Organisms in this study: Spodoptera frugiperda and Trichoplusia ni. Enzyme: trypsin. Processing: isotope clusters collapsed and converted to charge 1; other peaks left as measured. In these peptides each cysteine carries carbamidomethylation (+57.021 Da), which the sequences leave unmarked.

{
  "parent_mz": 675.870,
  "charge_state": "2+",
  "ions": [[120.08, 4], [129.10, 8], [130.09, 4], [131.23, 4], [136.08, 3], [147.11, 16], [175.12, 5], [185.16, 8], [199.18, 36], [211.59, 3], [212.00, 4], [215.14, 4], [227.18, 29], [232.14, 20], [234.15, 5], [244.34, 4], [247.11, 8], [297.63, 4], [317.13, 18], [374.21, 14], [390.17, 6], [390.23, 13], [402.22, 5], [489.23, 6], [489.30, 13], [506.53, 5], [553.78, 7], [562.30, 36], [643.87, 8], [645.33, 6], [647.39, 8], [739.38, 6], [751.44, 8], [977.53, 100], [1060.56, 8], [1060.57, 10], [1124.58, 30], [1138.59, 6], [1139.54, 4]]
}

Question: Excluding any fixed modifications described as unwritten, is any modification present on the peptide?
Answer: Yes, it carries oxidation on M3.

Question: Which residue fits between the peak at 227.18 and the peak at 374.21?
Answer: A gap of 147.03 fits methionine (M) with oxidation, residue mass 147.04.

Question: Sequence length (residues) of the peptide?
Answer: Residue count: 12.

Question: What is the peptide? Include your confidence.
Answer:
  LIM(ox)PEYVVGVSK (high)

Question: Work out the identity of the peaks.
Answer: 977.53 is y9 | 199.18 is a2 | 1124.58 is y10 | 227.18 is b2 | 147.11 is y1 | 374.21 is b3 | 489.30 is y5 | 390.23 is y4 | 1060.57 is y10-CH4SO | 751.44 is y7 | 129.10 is y1-H2O | 643.87 is p-CH4SO^2+ | 553.78 is y10-H2O^2+ | 489.23 is internal-PEYV | 390.17 is internal-PEY | 645.33 is internal-PEYVVG | 234.15 is y2 | 130.09 is y1-NH3 | 136.08 is imm(Y)

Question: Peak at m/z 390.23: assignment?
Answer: m/z 390.23: y4, the last 4 residues (GVSK), charge 1+.

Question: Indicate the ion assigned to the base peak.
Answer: Ion y9 is the peak at m/z 977.53: the last 9 residues (PEYVVGVSK), charge 1+.

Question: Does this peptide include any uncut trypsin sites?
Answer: No, none.